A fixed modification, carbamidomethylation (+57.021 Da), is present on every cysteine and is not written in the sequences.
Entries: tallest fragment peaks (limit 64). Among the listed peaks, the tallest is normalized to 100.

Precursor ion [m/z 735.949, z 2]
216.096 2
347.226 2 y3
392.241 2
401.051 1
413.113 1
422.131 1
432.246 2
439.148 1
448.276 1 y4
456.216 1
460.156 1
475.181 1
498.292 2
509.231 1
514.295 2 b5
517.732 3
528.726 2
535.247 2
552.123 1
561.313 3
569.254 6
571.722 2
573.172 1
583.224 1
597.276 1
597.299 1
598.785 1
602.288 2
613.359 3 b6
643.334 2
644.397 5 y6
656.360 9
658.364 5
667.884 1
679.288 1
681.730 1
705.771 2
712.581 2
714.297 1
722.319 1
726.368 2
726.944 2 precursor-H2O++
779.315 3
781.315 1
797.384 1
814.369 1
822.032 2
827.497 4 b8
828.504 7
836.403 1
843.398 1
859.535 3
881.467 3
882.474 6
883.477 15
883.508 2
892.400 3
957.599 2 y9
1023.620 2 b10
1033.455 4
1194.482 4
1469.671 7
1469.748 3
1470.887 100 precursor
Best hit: KGQSLVTLPVTVTK, probability 90%
Molecular formula: C66H119N17O20
Matched intensity: 47%
Bond coverage: 5 of 13
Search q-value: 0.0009
Precursor neutral mass: 1469.883 Da
Order not fixed by the main ion series: K1-L5, T7-L8, P9-V10, V12-K14

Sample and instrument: Proteolytic enzyme: trypsin. The data come from timsTOF Pro.